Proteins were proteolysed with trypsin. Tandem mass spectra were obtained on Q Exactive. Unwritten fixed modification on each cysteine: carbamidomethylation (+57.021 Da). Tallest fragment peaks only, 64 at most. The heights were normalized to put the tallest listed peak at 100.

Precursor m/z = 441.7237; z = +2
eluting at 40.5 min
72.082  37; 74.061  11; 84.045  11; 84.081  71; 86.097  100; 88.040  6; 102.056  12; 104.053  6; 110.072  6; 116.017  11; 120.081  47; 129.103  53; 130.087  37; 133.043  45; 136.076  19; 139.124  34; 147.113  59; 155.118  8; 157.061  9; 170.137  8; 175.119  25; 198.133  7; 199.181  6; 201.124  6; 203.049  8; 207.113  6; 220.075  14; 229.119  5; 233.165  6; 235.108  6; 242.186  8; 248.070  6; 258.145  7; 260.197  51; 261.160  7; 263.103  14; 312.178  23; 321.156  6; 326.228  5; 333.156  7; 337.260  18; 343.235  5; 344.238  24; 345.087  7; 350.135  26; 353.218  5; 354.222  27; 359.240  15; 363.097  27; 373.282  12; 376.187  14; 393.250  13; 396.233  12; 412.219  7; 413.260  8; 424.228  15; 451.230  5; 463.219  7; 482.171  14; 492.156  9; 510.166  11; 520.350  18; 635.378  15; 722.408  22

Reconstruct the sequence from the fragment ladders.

Precursor (2+) at m/z 441.7237: neutral mass 881.433 Da.

y series read C-terminus first; origin at water plus a proton (19.018):
y1 147.113: +128.095 = K
y2 260.197: +113.084 = L/I
y3 373.282: +113.085 = L/I
y4 520.350: +147.068 = F
y5 635.378: +115.028 = D
y6 722.408: +87.030 = S
Interval from the last y ion to the full peptide (MH+): 160.03 = C(+57.02)

b ladder, starting at 1.007 for a proton, read from the N-terminus:
b2 248.070: +247.063 = a gap, perhaps C(+57.02) + S
b3 363.097: +115.027 = D
b4 510.166: +147.069 = F
The whole peptide (MH+ - H2O) lies 354.26 above the last b ion, matching a gap of unknown composition

Peptide: CSDFILK | calculated mass: 881.432 Da. The masses do not tell L from I, so that choice is not read from the ladders.

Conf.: 0.99
Interpreted peaks:
  147.113 y1
  260.197 y2
  373.282 y3
  520.350 y4
  635.378 y5
  722.408 y6
  248.070 b2
  363.097 b3
  510.166 b4
  129.103 y1-H2O
  130.087 y1-NH3
  242.186 y2-H2O
  345.087 b3-H2O
  492.156 b4-H2O
  133.043 a1
  220.075 a2
  482.171 a4
  233.165 int(FI-CO)
  235.108 int(DF-CO)
  261.160 int(FI)
  263.103 int(DF)
  350.135 int(SDF)
  376.187 int(DFI)
  463.219 int(SDFI)
  84.081 Imm-K-NH3
  86.097 Imm-L/I
  88.040 Imm-D
  120.081 Imm-F